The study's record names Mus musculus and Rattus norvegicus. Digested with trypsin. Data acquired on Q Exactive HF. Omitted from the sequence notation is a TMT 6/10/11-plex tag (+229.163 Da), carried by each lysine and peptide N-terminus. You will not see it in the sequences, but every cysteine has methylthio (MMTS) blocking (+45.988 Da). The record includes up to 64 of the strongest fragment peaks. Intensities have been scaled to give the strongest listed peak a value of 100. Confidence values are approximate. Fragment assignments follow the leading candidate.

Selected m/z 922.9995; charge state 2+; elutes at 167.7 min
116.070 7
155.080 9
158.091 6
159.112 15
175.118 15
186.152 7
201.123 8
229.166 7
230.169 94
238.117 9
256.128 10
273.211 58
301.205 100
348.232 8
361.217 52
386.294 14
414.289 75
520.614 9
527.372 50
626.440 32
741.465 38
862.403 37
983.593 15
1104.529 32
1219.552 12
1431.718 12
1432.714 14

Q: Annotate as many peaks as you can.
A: 155.080 -> internal-PG, 158.091 -> y1-NH3+, 175.118 -> y1+, 230.169 -> intact tag, 238.117 -> internal-PGT-H2O, 256.128 -> internal-PGT, 273.211 -> a1+, 301.205 -> b1+, 361.217 -> y3+, 386.294 -> a2+, 414.289 -> b2+, 527.372 -> b3+, 626.440 -> b4+, 741.465 -> b5+, 862.403 -> y8+, 983.593 -> b7+, 1104.529 -> y10+, 1219.552 -> y11+, 1431.718 -> y13+, 1432.714 -> y13+ 13C

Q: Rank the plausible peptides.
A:
#1 AILVDLEPGTMDSVR | almost certain

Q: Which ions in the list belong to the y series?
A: y1, y3, y8, y10, y11 and y13.

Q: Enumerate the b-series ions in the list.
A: b1, b2, b3, b4, b5 and b7.

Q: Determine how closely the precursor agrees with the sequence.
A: Compared with the calculated m/z (923.0031), the error amounts to -3.9 ppm.